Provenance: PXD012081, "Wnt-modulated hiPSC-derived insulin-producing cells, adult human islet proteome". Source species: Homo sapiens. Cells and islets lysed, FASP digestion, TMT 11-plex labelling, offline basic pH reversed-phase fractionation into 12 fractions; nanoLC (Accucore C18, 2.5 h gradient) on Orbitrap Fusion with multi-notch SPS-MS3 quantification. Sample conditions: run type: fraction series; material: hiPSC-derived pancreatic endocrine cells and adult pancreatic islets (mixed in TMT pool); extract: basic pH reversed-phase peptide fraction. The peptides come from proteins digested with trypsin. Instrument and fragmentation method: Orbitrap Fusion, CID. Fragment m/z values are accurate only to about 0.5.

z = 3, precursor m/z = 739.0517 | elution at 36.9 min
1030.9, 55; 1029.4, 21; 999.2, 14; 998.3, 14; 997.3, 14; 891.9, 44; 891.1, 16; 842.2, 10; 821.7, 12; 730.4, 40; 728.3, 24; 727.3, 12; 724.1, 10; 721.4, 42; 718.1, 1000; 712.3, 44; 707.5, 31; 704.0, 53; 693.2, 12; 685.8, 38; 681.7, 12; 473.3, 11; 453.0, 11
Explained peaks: 728.3 = y8
Assignment: (tmt)-GMPPPLR(me)GGP(ox)GGPGGPGGPMGR
Probability: 0.10
Competing matches: (tmt)-GMPPPLR(me)GGPGGP(ox)GGPGGPMGR (confidence 0.10); (tmt)-GM(ox)PPPLR(me)GGPGGPGGPGGPMGR (confidence 0.05); (tmt)-GMPPPLR(me)GGPGGPGGP(ox)GGPMGR (confidence 0.05); another sequence or form (confidence 0.70)
The doubt is over which residue is modified.
Observed mass: 2214.133 Da